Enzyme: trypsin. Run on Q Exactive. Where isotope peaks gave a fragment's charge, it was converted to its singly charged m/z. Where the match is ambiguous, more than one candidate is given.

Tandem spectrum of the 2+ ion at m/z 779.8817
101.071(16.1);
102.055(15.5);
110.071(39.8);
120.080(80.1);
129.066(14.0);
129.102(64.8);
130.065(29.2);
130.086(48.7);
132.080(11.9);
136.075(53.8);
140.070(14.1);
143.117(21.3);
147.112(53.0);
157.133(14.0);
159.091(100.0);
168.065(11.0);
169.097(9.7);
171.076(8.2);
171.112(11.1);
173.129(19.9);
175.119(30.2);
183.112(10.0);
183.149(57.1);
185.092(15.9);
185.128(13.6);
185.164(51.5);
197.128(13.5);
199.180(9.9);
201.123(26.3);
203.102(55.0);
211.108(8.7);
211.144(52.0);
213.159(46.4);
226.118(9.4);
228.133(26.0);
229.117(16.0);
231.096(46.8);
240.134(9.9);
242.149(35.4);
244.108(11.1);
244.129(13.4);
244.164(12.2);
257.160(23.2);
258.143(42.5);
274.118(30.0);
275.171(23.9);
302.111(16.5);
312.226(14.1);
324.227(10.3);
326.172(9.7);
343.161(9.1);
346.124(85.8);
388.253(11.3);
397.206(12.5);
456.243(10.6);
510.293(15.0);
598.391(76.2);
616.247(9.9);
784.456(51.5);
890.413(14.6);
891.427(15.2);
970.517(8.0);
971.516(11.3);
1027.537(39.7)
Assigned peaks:
imm Q: 101.071
imm E: 102.055
y1-H2O: 129.102
y1-NH3: 130.086
y1: 147.112
imm W: 159.091
a2: 203.102
b2: 231.096
y2-H2O: 257.160
y2-NH3: 258.143
y2: 275.171
PLI internal: 324.227
b3: 346.124
y3: 388.253
GEPL internal: 397.206
y5: 598.391
y7: 784.456
Hits:
  TEDWGWGEPLIQK [0.99]
Elemental formula: C72H103N17O22
Precursor error: +1.6 ppm
Share of listed intensity explained: 42%
Backbone bonds with an ion: 7 of 12
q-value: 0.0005
Precursor neutral mass: 1557.749 Da
Residues whose order the peaks leave open: T1-E2, W4-W6, G7-E8, P9-L10